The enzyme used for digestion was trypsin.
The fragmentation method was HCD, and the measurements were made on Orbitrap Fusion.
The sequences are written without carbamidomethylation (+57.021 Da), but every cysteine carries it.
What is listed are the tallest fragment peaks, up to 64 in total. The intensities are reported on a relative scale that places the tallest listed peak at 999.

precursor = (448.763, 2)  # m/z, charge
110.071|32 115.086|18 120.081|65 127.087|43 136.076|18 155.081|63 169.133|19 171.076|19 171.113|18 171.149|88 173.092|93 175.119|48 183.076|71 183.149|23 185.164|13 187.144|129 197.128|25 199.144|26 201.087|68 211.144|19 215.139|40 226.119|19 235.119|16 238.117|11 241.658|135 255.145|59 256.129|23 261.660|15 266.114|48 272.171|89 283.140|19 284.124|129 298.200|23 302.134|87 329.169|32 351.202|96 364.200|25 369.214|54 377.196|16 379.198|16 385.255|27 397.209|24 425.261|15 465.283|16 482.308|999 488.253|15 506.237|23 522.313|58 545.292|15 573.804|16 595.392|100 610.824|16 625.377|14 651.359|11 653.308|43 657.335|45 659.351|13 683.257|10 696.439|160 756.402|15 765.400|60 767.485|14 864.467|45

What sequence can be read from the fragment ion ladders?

For the precursor at m/z 448.763 in charge state 2+, the neutral mass is 895.511 Da.

With water plus a proton (19.018) as the starting point, the y ladder from the C-terminus reads:
y1 175.119: +156.101 = R
y2 272.171: +97.052 = P
y3 385.255: +113.084 = L/I
y4 482.308: +97.053 = P
y5 595.392: +113.084 = L/I
y6 696.439: +101.047 = T
The last y ion falls 200.08 short of MH+, which corresponds to a gap that could be A + E

b series, read from the N-terminus, starting from a proton (1.007):
b2 201.087: +200.080 = a gap that could be A + E
b3 302.134: +101.047 = T

The steps fix <gap 200.080>TLPLPR, where a mass stands for residues that they leave open. Each L may be isoleucine.

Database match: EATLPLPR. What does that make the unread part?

200.080 = EA (calculated 200.080)
Total: 895.513 Da calculated, 895.511 Da from the precursor.

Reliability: 0.99
Ion assignments: y1 = 175.119, y2 = 272.171, y3 = 385.255, y4 = 482.308, y4^2+ = 241.658, y5 = 595.392, y5^2+ = 298.200, y6 = 696.439, b2 = 201.087, b3 = 302.134, y2-NH3 = 255.145, y4-NH3 = 465.283, b2-H2O = 183.076, b3-H2O = 284.124, b4-H2O = 397.209, a2 = 173.092, internal LP-CO = 183.149, internal TL-CO = 187.144, internal TL-H2O = 197.128, internal LP = 211.144, internal TL = 215.139